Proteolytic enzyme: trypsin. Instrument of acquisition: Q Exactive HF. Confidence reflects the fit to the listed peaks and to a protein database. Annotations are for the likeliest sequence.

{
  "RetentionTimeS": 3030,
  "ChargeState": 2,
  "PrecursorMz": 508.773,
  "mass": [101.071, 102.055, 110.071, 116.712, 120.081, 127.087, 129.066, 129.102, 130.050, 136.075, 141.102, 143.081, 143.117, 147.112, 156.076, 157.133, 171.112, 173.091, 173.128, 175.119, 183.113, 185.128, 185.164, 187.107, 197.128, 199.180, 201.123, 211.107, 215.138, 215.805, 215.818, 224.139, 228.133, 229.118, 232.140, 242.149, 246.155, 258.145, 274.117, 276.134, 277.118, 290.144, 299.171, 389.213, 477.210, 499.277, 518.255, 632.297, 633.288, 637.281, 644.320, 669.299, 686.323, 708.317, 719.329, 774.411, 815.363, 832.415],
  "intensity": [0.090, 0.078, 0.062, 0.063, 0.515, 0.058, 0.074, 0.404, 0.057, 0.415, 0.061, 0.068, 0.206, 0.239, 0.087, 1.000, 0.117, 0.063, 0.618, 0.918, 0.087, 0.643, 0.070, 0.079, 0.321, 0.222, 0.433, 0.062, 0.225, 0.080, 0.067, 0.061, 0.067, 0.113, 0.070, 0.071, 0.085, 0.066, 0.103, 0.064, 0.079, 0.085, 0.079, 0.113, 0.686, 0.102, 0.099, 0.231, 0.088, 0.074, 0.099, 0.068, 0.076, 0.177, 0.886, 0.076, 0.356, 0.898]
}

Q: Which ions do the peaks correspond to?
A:
175.119	y1 +R
290.144	y2 +D
389.213	y3 +V
518.255	y4 +E
632.297	y5 +N
719.329	y6 +S
832.415	y7 +L
185.128	b2 +AL
157.133	a2
102.055	imm(E)

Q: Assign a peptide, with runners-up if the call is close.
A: ALLSNEVDR - 99%